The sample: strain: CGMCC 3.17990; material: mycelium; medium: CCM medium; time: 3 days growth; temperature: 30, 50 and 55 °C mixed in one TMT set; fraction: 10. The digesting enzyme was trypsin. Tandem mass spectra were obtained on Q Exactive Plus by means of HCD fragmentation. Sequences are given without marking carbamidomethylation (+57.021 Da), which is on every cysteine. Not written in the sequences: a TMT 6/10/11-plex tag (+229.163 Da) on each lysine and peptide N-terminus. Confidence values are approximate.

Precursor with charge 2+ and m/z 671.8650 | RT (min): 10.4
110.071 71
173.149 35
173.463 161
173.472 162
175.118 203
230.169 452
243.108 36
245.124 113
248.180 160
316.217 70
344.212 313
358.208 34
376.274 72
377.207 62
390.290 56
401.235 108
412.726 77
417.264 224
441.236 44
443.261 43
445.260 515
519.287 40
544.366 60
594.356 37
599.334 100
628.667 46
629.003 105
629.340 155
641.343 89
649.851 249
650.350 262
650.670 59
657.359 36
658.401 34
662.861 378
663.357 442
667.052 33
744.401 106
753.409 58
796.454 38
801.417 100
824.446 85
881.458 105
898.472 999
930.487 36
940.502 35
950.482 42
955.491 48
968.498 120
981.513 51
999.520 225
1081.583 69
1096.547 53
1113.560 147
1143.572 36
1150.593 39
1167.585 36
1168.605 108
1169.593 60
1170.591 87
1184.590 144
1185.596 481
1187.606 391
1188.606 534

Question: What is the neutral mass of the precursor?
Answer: Taking the proton mass 1.00728 off the m/z and then multiplying by 2 gives 1341.715 Da.

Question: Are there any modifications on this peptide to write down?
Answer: Negative.

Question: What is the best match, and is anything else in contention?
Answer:
1. NTPGPGAGSLSR (almost certain, 99%)

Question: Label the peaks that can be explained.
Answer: [(898.472, "y10"), (445.260, "b2"), (230.169, "whole tag"), (663.357, "precursor-NH3^2"), (662.861, "precursor-H2O^2"), (344.212, "b1"), (999.520, "y11"), (417.264, "a2"), (175.118, "y1"), (629.340, "y7-H2O"), (968.498, "b9"), (245.124, "y2-NH3"), (1168.605, "b11"), (744.401, "y8"), (881.458, "b8"), (599.334, "b4"), (801.417, "y9"), (824.446, "b7"), (316.217, "a1"), (1081.583, "b10"), (753.409, "b6"), (981.513, "y11-H2O"), (950.482, "b9-H2O"), (519.287, "y5"), (1150.593, "b11-H2O"), (796.454, "a7"), (940.502, "a9"), (358.208, "y3-NH3")]

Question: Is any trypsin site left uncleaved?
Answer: None.

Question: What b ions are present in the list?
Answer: b1, b2, b4, b6, b7, b8, b9, b10 and b11.

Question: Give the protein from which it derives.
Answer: Putative sequence-specific DNA binding protein (CTHT_0012790, G0S194, Chaetomium thermophilum), residues 790 to 801.